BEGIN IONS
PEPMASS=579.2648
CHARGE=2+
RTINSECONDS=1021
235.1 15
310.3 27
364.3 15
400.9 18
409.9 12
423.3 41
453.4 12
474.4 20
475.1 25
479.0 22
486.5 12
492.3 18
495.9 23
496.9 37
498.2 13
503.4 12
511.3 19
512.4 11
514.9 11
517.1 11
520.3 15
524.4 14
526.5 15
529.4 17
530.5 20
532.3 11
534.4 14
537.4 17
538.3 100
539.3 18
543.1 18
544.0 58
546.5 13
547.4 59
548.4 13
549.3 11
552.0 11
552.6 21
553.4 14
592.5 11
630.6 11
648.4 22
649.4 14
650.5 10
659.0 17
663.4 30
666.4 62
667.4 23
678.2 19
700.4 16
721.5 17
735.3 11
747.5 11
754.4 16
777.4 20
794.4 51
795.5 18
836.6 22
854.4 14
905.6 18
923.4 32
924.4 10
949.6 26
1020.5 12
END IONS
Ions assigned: {"310.3": "y2 +ER[Label:13C(6)]", "423.3": "y3 +L", "538.3": "y4 +D", "666.4": "y5 +Q", "794.4": "y6 +Q", "923.4": "y7 +E", "235.1": "b2 +M[Oxidation]S", "364.3": "b3 +E", "735.3": "b6 +QQD", "648.4": "y5-18", "777.4": "y6-17", "496.9": "y8-18^2", "539.3": "y4 M+1", "667.4": "y5 M+1", "795.5": "y6 M+1", "924.4": "y7 M+1"}
Possible sequences:
1. M[Oxidation]SEQQDLER[Label:13C(6)] (prob. 99%)
Mods: oxidation on M1 and a heavy SILAC label on R9 | Formula: C38[13C]6H74N14O20S | Calculated mass: 1156.5126 Da | Intensity explained: 37% | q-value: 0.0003 | Residues the ladder does not order: M1-S2, E8-R9

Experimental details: Species: Homo sapiens. Recorded for this sample: strain: RPE-1; material: cell lysate; extract: GFP nanotrap immunoprecipitation; silac channels: GFP (light), GFP-SNX3 (medium), GFP-SNX12 (heavy). Peptides were produced with trypsin as the protease. The instrument was LTQ Orbitrap Velos, and the fragmentation method was CID. MS2 resolution: low (0.5 m/z tolerance).